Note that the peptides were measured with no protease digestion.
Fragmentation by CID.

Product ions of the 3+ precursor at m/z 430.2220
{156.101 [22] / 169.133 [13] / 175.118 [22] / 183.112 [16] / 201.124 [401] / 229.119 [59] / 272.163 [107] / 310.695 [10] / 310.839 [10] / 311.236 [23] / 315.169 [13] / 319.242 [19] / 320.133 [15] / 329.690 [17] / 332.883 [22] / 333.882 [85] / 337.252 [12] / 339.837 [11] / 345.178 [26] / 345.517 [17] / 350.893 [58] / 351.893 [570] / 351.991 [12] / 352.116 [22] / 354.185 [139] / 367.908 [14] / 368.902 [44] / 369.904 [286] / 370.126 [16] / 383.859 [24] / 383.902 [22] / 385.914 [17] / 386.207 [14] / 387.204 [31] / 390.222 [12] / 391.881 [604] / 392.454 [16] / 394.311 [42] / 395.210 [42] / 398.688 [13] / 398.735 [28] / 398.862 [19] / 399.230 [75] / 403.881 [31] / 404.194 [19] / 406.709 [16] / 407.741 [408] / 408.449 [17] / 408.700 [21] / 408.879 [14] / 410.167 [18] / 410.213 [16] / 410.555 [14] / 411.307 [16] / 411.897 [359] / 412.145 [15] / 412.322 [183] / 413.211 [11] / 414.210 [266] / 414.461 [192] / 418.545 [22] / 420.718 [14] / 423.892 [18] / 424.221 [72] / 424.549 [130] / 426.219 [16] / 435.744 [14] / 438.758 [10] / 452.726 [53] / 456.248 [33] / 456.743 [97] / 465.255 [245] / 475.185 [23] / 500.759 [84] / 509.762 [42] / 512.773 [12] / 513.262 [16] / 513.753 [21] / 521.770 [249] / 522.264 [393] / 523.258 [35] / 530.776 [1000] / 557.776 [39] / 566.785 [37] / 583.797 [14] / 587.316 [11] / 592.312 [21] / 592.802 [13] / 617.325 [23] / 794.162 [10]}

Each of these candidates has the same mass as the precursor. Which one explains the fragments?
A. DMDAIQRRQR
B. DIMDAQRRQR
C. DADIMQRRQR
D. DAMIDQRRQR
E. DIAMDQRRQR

Answer: B
Totals of matched b and y ions: 3 for A, 8 for B, 3 for C, 3 for D and 5 for E.

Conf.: 0.98
Peak annotations:
175.118: y1
407.741: y6^2
465.255: y7^2
530.776: y8^2
354.185: y8^3
587.316: y9^2
391.881: y9^3
229.119: b2
475.185: b4
557.776: b9^2
399.230: y6-NH3^2
456.248: y7-H2O^2
456.743: y7-NH3^2
521.770: y8-H2O^2
522.264: y8-NH3^2
201.124: a2
424.221: parent-H2O^3
424.549: parent-NH3^3